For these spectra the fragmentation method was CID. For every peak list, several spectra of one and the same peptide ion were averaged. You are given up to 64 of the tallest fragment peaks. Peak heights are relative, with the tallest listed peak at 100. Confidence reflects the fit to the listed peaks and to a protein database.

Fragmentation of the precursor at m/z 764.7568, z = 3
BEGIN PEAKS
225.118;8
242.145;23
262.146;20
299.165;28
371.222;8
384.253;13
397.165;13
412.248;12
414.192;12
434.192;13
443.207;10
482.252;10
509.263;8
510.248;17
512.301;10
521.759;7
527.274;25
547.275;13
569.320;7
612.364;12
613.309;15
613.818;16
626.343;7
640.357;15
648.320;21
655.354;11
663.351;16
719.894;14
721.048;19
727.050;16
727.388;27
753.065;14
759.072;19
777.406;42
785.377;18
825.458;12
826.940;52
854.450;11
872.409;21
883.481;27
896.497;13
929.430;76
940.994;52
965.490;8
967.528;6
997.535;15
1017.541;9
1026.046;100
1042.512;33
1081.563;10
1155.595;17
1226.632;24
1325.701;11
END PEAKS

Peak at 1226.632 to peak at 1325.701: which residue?
The step is 99.069; valine (V) has residue mass 99.068 and matches it.

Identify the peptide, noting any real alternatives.
  LQGLDIVDLVALLGSHTIGDSR, 99%

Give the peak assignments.
262.146	y2+
434.192	y4+
547.275	y5+
648.320	y6+
785.377	y7+
872.409	y8+
929.430	y9+
1042.512	y10+
521.759	y10++
1155.595	y11+
1226.632	y12+
613.818	y12++
1325.701	y13+
663.351	y13++
719.894	y14++
777.406	y15++
826.940	y16++
883.481	y17++
940.994	y18++
997.535	y19++
1026.046	y20++
727.050	y21+++
242.145	b2+
299.165	b3+
412.248	b4+
527.274	b5+
640.357	b6+
854.450	b8+
967.528	b9+
1017.541	y20-NH3++
1081.563	y21-NH3++
225.118	b2-NH3+
509.263	b5-H2O+
510.248	b5-NH3+
384.253	a4+
612.364	a6+
759.072	parent-NH3+++
371.222	internal-LLGS
414.192	internal-QGLD
443.207	internal-DIVD
727.388	y21+++ isotope